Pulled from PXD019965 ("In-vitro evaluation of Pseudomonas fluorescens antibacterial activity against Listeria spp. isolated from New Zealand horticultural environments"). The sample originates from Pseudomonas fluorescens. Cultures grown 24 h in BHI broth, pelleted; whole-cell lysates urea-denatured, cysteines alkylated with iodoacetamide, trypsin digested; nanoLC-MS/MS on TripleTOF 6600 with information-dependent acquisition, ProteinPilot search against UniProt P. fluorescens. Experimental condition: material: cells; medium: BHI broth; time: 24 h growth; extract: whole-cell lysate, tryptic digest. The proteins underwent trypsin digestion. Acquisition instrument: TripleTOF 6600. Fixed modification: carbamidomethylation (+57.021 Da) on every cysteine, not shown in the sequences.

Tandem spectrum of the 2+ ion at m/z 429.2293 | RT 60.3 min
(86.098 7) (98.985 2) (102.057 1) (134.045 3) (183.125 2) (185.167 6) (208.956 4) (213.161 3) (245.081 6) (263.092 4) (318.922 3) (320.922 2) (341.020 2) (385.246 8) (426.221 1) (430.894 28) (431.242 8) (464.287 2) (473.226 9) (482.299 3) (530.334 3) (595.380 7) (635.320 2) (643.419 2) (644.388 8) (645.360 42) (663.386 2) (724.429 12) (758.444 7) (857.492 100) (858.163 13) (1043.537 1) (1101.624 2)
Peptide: VALTPLED - 45%; or VALTPIED - 45%
I/L variants: identical fragment masses.
Precursor neutral mass: 856.444 Da
Fragment annotation for the first candidate:
724.429 → b7
473.226 → y4
385.246 → b4
595.380 → b6
86.098 → imm(L/I)
245.081 → y2-18
263.092 → y2
482.299 → b5
134.045 → y1
464.287 → b5-18
102.057 → imm(E)